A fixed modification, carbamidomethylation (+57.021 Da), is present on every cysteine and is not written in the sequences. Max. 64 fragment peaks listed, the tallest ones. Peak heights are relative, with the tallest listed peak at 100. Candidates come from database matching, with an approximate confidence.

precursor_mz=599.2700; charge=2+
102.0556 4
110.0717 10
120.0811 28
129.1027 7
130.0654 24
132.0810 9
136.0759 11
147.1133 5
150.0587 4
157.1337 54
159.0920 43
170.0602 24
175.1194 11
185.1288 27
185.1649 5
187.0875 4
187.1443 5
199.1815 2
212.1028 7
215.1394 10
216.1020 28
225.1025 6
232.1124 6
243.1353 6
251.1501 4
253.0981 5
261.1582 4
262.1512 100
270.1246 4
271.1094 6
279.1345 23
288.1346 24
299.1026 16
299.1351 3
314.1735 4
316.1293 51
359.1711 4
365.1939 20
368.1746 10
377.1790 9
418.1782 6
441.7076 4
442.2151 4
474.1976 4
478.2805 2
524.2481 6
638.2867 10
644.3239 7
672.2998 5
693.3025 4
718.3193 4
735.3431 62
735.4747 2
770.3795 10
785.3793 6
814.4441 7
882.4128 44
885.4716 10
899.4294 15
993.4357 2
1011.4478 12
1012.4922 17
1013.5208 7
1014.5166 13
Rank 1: WEFPNFN[+0.9840]SR 99%
Modifications: deamidation on N7; Molecular formula: C56H72N14O16; Calculated mass: 1196.5251 Da; Error: +0.3 ppm
Assignments:
102.0556 4 imm(E)
110.0717 10 unknown
120.0811 28 imm(F)
129.1027 7 unknown
130.0654 24 unknown
132.0810 9 unknown
136.0759 11 unknown
147.1133 5 unknown
150.0587 4 unknown
157.1337 54 unknown
159.0920 43 imm(W)
170.0602 24 unknown
175.1194 11 y1
185.1288 27 unknown
185.1649 5 unknown
187.0875 4 unknown
187.1443 5 unknown
199.1815 2 unknown
212.1028 7 int(PN)
215.1394 10 unknown
216.1020 28 unknown
225.1025 6 unknown
232.1124 6 unknown
243.1353 6 unknown
251.1501 4 unknown
253.0981 5 unknown
261.1582 4 unknown
262.1512 100 y2
270.1246 4 unknown
271.1094 6 unknown
279.1345 23 unknown
288.1346 24 a2
299.1026 16 unknown
299.1351 3 unknown
314.1735 4 unknown
316.1293 51 b2
359.1711 4 y3-H2O
365.1939 20 unknown
368.1746 10 y6^2+
377.1790 9 y3
418.1782 6 unknown
441.7076 4 y7^2+
442.2151 4 unknown
474.1976 4 int(PNFN[+0.9840])
478.2805 2 unknown
524.2481 6 y4
638.2867 10 y5
644.3239 7 unknown
672.2998 5 unknown
693.3025 4 unknown
718.3193 4 y6-NH3
735.3431 62 y6
735.4747 2 unknown
770.3795 10 unknown
785.3793 6 unknown
814.4441 7 unknown
882.4128 44 y7
885.4716 10 unknown
899.4294 15 unknown
993.4357 2 y8-H2O
1011.4478 12 y8
1012.4922 17 unknown
1013.5208 7 unknown
1014.5166 13 unknown

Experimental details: Biological source: Homo sapiens. Sample conditions: strain: MCF7; material: cell line. Protein cleavage by trypsin. Fragmentation method: HCD.